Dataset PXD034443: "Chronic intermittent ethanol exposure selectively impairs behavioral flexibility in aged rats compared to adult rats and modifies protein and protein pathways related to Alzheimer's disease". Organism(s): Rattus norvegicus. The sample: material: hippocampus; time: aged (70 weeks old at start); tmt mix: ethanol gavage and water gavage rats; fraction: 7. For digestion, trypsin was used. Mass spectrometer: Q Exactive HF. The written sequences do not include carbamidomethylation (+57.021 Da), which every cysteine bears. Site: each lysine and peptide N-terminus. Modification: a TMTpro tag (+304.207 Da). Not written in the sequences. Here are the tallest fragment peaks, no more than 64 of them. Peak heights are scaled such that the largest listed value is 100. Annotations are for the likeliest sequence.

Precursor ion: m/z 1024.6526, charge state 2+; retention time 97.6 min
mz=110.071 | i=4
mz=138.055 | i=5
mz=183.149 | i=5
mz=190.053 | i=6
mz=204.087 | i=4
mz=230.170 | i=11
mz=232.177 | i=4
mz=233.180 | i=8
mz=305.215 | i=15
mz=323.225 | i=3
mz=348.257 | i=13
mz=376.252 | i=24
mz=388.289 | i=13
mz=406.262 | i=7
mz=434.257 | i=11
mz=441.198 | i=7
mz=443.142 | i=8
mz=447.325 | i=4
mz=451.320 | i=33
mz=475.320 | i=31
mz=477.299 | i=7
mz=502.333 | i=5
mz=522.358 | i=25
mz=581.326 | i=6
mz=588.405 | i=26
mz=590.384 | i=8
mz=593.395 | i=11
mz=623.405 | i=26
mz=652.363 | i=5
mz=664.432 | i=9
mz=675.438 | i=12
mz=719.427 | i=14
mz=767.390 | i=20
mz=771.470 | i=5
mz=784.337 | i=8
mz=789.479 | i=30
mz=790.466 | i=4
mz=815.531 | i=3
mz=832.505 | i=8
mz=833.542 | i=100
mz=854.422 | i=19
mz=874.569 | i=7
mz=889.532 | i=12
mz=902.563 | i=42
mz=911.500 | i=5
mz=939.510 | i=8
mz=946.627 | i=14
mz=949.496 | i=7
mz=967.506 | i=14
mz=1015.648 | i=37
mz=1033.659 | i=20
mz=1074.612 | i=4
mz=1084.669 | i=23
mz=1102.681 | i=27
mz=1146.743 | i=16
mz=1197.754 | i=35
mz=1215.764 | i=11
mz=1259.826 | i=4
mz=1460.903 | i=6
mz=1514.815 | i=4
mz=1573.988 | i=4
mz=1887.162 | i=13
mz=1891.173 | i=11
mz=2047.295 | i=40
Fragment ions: y1 at 451.320; y2 at 522.358; y3 at 623.405; y5 at 833.542; y6 at 946.627; y7 at 1033.659; y8 at 1146.743; y9 at 1259.826; y11 at 1460.903; y12 at 1573.988; b1 at 376.252; b2 at 475.320; b3 at 588.405; b4 at 675.438; b5 at 789.479; b6 at 902.563; b7 at 1015.648; b8 at 1102.681; b9 at 1215.764; y5-H2O at 815.531; b5-H2O at 771.470; b8-H2O at 1084.669; b9-H2O at 1197.754; a1 at 348.257; a2 at 447.325; a6 at 874.569; tag ion at 305.215
Candidate sequences:
- AVISNILSLPITAK (99%)
Molecular formula: C82[13C]14H168N18[15N]4O25 | Calculated monoisotopic mass: 2047.2902 Da | Precursor error: +0.2 ppm | Intensity explained: 64% | Bond coverage: 12 of 13 | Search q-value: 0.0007 | Protein: Tenascin-R (Tnr, Q05546) | Protein positions: 396-409 | Measured neutral mass: 2047.291 Da | Residues whose order the peaks leave open: P10-I11